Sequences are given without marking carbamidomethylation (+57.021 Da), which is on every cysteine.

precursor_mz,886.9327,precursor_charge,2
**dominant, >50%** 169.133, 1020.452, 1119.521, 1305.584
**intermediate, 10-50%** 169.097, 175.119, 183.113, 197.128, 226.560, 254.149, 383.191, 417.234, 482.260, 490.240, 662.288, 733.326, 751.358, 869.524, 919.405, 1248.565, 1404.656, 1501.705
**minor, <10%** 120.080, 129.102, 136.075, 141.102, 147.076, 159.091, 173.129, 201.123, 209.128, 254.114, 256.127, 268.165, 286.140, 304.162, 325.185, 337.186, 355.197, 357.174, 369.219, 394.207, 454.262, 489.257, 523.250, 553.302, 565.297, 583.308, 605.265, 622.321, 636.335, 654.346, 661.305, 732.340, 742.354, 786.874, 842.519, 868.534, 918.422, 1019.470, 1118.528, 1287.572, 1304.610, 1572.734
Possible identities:
  LSAPVGEVTWAGDWER (high, 99%)
Molecular formula: C80H117N21O25 | Monoisotopic mass: 1771.8529 Da | Precursor mass error: -1.2 ppm | Bond coverage: 14 of 15 | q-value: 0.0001
Assigned peaks: 141.10 is AP-CO internal | 159.09 is imm W | 169.10 is AP internal | 169.13 is PV-CO internal | 173.13 is a2 | 175.12 is y1 | 183.11 is b2-H2O | 197.13 is PV internal | 201.12 is b2 | 254.15 is b3-H2O | 256.13 is SAP internal | 268.17 is APV internal | 286.14 is VGE internal | 304.16 is y2 | 325.19 is APVG internal | 355.20 is SAPV internal | 383.19 is PVGE internal | 482.26 is PVGEV internal | 490.24 is y3 | 583.31 is PVGEVT internal | 605.27 is y4 | 636.34 is b7-H2O | 654.35 is b7 | 662.29 is y5 | 733.33 is y6 | 742.35 is y13-H2O^2 | 751.36 is y13^2 | 786.87 is y14^2 | 919.41 is y7 | 1020.45 is y8 | 1119.52 is y9 | 1248.57 is y10 | 1287.57 is y11-H2O | 1305.58 is y11 | 1404.66 is y12 | 1501.71 is y13 | 1572.73 is y14

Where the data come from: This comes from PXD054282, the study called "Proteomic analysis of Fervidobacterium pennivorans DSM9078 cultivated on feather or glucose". In terms of species, the sample is from Fervidobacterium pennivorans DSM 9078. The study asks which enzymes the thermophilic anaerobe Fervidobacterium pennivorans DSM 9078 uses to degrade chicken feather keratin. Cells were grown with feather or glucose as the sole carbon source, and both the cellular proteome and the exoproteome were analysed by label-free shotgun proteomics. Recorded for this sample: strain: DSM 9078; genome: CP003260. Proteins were digested with trypsin. Acquisition instrument: Orbitrap Exploris 480.